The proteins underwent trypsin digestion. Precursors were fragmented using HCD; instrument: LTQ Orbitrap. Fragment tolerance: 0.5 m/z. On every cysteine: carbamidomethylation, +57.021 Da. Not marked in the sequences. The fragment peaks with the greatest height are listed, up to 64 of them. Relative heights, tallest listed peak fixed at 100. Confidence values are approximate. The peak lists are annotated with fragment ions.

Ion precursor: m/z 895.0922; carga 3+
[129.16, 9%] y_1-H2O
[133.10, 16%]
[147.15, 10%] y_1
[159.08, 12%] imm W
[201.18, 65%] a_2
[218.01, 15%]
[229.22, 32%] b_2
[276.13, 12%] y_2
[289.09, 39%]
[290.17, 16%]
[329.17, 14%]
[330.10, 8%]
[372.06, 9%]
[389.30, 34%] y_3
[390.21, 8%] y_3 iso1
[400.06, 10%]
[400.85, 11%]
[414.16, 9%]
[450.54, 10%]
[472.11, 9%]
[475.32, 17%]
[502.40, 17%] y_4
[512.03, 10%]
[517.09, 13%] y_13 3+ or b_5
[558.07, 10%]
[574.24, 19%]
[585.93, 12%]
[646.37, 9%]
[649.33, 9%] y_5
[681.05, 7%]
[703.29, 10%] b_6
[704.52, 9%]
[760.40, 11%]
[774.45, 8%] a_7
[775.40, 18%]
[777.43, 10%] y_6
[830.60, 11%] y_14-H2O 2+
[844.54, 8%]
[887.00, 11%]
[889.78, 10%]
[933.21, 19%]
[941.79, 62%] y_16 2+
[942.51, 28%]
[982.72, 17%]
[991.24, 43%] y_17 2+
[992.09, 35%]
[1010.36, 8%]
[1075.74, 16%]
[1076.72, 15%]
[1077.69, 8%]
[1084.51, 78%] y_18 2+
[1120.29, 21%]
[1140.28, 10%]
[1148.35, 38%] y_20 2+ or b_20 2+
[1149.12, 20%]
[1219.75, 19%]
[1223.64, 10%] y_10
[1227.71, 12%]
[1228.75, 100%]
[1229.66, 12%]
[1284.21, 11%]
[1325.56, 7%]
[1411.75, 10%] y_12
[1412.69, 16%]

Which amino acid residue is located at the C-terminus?
Lysine, written K.

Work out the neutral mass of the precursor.
The neutral mass is 2682.255 Da, from (m/z − 1.00728) × 3.

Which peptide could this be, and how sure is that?
VECGAWVGFEHSTFNGQQFILEK 99%

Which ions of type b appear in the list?
b2 and b6.

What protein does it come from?
Crystallin, beta A1b (cryba1b, Q6DGY4), residues 51 to 73.

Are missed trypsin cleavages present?
None.

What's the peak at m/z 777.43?
m/z 777.43 corresponds to y_6, i.e. the last 6 residues (QFILEK), charge 1+.